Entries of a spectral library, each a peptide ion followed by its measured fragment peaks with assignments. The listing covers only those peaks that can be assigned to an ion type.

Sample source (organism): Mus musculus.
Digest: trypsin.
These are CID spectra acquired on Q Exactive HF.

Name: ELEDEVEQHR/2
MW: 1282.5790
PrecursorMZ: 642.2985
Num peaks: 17
399.196 6 y6^2
440.237 26 y3
469.193 9 b4-18
521.236 12 y8^2
551.263 21 y4-18
569.280 43 y4
598.241 17 b5-18
633.780 16 p-17^2
651.323 7 y5-17
668.348 36 y5
797.391 25 y6
844.360 7 b7
912.414 42 y7
1023.444 10 y8-18
1041.462 42 y8
1154.538 26 y9
1283.589 100 p
Posterior probability: 99%

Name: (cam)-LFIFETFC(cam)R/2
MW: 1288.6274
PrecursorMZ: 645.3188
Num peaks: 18
290.185 40 a2
318.121 3 y2-17
318.180 18 b2
335.151 1 y2
378.166 1 internal-FET
430.195 1 y6^2
431.264 12 b3
482.220 6 y3
566.236 2 y4-17
583.262 17 y4
694.301 3 y5-18
707.380 2 b5
712.307 28 y5
841.366 2 y6-18
859.375 100 y6
954.445 4 y7-18
972.461 98 y7
1119.530 35 y8
Posterior probability: 85%